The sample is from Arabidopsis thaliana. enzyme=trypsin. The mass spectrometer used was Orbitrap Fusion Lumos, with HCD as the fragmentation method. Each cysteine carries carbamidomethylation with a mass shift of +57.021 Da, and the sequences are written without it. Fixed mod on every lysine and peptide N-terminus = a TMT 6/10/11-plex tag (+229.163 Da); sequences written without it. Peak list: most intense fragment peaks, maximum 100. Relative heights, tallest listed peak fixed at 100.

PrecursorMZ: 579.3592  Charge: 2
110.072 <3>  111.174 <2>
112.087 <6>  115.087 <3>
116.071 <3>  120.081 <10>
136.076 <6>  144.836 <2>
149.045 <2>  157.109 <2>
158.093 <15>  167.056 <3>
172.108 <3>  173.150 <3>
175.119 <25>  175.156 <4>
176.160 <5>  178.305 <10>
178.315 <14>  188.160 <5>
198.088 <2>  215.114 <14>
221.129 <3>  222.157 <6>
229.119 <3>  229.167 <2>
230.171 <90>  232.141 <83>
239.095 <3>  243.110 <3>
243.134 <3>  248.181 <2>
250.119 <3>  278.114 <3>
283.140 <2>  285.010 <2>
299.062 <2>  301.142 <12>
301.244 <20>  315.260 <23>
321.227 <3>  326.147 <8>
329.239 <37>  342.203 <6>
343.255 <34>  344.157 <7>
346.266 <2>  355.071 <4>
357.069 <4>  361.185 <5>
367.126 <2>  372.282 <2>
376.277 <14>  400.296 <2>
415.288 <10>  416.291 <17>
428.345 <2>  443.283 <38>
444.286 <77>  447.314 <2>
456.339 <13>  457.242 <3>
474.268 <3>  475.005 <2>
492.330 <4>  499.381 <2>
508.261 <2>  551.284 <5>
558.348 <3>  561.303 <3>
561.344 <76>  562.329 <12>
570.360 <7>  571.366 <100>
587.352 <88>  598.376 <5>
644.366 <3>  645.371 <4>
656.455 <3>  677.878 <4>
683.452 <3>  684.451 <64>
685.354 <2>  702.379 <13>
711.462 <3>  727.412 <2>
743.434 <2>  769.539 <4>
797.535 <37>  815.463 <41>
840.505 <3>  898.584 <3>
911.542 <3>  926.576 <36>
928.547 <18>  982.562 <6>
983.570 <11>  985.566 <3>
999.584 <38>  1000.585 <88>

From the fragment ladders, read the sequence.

The 2+ precursor at m/z 579.3592 corresponds to a neutral mass of 1156.704 Da.

Series: y; read from: C-terminus; start: water plus a proton (19.018):
y1 175.119: +156.101 = R
y2 232.141: +57.022 = G
y3 361.185: +129.044 = E
y4 474.268: +113.083 = L/I
y5 587.352: +113.084 = L/I
y6 702.379: +115.027 = D
y7 815.463: +113.084 = L/I
Step from the final y ion to the whole peptide (MH+): 342.25 = L/I with the terminal +229.16

b series read N-terminus first; origin at a proton (1.007):
b1 343.255: +342.248 = L/I with the terminal +229.16
b2 456.339: +113.084 = L/I
b3 571.366: +115.027 = D
b4 684.451: +113.085 = L/I
b5 797.535: +113.084 = L/I
b6 926.576: +129.041 = E
End of the b ladder to MH+ - H2O: 213.12 = maybe G + R, or N + V; order not shown

We match the spectrum to IIDLIEGR, calculated mass 1156.702 Da. The steps do not tell L from I, so the letters chosen there are not shown by the ladders.

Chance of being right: 99%
Labelled peaks: 571.366 b3, 230.171 intact tag, 587.352 y5, 232.141 y2, 684.451 b4, 815.463 y7, 797.535 b5, 926.576 b6, 343.255 b1, 175.119 y1, 315.260 a1, 158.093 y1-NH3, 215.114 y2-NH3, 702.379 y6, 456.339 b2, 344.157 y3-NH3, 342.203 internal IDL, 112.087 Imm-R-NH3, 361.185 y3, 769.539 a5, 898.584 a6, 474.268 y4, 229.119 internal ID, 243.134 internal IE, 656.455 a4, 457.242 y4-NH3, 685.354 y6-NH3, 428.345 a2, 157.109 y1-H2O